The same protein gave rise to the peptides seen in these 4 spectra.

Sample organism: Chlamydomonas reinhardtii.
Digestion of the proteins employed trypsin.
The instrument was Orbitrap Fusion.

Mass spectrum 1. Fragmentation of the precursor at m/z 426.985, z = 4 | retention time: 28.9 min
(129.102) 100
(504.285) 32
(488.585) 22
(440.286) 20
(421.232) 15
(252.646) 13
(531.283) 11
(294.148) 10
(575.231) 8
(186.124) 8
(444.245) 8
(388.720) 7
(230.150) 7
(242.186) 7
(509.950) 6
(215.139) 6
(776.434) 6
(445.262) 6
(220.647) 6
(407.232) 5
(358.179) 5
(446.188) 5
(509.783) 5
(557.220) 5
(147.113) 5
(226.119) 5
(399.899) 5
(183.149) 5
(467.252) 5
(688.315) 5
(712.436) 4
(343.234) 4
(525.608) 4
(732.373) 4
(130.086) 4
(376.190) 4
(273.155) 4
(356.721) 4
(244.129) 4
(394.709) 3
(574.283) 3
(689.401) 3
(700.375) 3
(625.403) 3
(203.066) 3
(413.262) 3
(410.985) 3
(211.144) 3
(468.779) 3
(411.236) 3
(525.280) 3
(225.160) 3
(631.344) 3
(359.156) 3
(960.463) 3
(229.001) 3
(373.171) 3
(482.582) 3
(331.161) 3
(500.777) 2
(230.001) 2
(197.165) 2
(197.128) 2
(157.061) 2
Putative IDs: {"LKSDDKELSGKPLM(ox)K": "99%"}
Marked peaks: y1-H2O at 129.102; y1-NH3 at 130.086; y1 at 147.113; y4-CH4SO++ at 220.647; b2-NH3 at 225.160; y2-CH4SO at 230.150; b2 at 242.186; y4++ at 252.646; internal-SGK at 273.155; y2 at 294.148; internal-KSD at 331.161; y3-CH4SO at 343.234; y7-CH4SO++ at 356.721; internal-PLM(ox) at 358.179; internal-DDK at 359.156; internal-DKE at 373.171; y7++ at 388.720; y3 at 407.232; parent-CH4SO++++ at 410.985; parent-CH4SO++++ 13C at 411.236; y8-CH4SO++ at 413.262; y11+++ at 421.232; y4-CH4SO at 440.286; b4 at 444.245; y8++ at 445.262; internal-KSDD at 446.188; y13+++ at 488.585; y9-H2O++ at 500.777; y4 at 504.285; y9++ at 509.783; y14+++ at 531.283; y6-CH4SO at 625.403; y11++ at 631.344; y6 at 689.401; y13-CH4SO++ at 700.375; y7-CH4SO at 712.436; y13++ at 732.373; y7 at 776.434

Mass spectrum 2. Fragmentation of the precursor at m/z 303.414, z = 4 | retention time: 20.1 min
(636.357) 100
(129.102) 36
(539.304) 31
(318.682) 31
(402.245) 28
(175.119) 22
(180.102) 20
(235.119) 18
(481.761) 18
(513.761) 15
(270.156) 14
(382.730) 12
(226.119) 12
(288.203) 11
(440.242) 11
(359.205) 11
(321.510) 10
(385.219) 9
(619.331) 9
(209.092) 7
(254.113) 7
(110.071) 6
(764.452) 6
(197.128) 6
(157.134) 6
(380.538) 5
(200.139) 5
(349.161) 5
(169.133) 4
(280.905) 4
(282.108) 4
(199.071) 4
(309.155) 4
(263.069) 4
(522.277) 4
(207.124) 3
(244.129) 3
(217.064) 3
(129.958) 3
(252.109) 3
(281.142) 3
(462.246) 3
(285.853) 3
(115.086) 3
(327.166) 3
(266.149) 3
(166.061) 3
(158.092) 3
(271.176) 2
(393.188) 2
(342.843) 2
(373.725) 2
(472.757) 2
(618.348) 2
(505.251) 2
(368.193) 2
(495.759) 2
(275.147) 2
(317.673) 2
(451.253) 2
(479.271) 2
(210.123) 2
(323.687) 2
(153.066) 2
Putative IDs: {"ALM(ox)DKPHNIR": "99%"}
Marked peaks: imm H at 110.071; a2 at 157.134; y1-NH3 at 158.092; y1 at 175.119; internal-PH-CO at 207.124; internal-PH at 235.119; internal-DK at 244.129; internal-HN at 252.109; internal-M(ox)D at 263.069; y4++ at 270.156; y2-NH3 at 271.176; y2 at 288.203; y5++ at 318.682; y8+++ at 342.843; internal-PHN at 349.161; y9+++ at 380.538; y6++ at 382.730; y3-NH3 at 385.219; y3 at 402.245; y7++ at 440.242; internal-PHNI at 462.246; y8-CH4SO++ at 481.761; y8-NH3++ at 505.251; y8++ at 513.761; y4-NH3 at 522.277; y4 at 539.304; y5-NH3 at 619.331; y5 at 636.357; y6 at 764.452

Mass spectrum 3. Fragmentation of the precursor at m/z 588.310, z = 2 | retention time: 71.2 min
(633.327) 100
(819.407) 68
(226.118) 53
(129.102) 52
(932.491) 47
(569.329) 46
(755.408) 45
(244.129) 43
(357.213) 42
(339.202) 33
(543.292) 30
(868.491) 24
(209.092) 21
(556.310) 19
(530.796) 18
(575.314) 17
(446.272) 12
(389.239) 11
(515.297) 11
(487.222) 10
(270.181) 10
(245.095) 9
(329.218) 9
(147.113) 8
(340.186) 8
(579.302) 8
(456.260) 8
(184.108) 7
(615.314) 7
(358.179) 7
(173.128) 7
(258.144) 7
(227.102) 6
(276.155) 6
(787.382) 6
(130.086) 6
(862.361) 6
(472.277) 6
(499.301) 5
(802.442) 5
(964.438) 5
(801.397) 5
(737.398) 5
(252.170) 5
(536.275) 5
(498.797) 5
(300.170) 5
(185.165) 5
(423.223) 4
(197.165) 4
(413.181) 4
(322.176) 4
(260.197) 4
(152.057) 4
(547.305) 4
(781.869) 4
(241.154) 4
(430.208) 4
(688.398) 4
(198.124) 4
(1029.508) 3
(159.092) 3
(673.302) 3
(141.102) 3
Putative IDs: {"DKLWPM(ox)LEK": "99%"}
Marked peaks: y1-H2O at 129.102; y1-NH3 at 130.086; y1 at 147.113; imm W at 159.092; b2-H2O at 226.118; b2-NH3 at 227.102; b2 at 244.129; internal-PM(ox) at 245.095; y2-H2O at 258.144; y2 at 276.155; internal-LW at 300.170; a3 at 329.218; b3-H2O at 339.202; b3-NH3 at 340.186; b3 at 357.213; internal-PM(ox)L at 358.179; y3 at 389.239; y4-CH4SO at 472.277; internal-PM(ox)LE at 487.222; y8-CH4SO++ at 498.797; y8-CH4SO++ 13C at 499.301; a4 at 515.297; y8++ at 530.796; y4 at 536.275; b4 at 543.292; parent-CH4SO++ at 556.310; y5-CH4SO at 569.329; parent-H2O++ at 579.302; y5-H2O at 615.314; y5 at 633.327; y6-CH4SO at 755.408; b6 at 787.382; y6-H2O at 801.397; y6 at 819.407; y7-CH4SO at 868.491; y7 at 932.491; b8 at 1029.508

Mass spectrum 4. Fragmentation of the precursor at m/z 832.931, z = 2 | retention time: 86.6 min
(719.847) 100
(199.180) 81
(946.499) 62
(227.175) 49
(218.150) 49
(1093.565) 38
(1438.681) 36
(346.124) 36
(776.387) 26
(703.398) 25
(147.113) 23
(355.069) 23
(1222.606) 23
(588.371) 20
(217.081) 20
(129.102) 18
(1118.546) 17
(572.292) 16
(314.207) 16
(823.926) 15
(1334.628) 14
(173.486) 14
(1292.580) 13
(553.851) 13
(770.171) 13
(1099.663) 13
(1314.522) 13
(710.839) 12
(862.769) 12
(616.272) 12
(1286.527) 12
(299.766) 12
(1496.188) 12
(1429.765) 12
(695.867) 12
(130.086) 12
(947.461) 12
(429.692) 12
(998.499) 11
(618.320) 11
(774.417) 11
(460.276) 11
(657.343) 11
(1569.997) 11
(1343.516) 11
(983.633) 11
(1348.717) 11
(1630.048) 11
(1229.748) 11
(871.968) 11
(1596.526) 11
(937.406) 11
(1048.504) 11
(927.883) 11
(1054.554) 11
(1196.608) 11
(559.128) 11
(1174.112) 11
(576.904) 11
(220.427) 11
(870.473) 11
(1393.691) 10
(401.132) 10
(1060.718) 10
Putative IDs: {"ILSEEFGWDKEIAK": "99%"}
Marked peaks: y1-H2O at 129.102; y1-NH3 at 130.086; y1 at 147.113; a2 at 199.180; internal-SE at 217.081; y2 at 218.150; b2 at 227.175; b3 at 314.207; internal-SEE at 346.124; y4 at 460.276; b5 at 572.292; y5 at 588.371; y6 at 703.398; y12-H2O++ at 710.839; y12++ at 719.847; b7 at 776.387; parent-H2O++ at 823.926; y8 at 946.499; y9 at 1093.565; y10 at 1222.606; b11 at 1334.628; y12 at 1438.681

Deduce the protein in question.
Elongation factor Tu, chloroplastic (CHLRE_12g516200v5, A8JHX9).

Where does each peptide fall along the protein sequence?
ALMDKPHNIR (11-20), DKLWPMLEK (292-300), LKSDDKELSGKPLMK (307-321), ILSEEFGWDKEIAK (621-634).

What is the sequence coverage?
The sequence coverage is 48 of 845 residues, equal to 6%.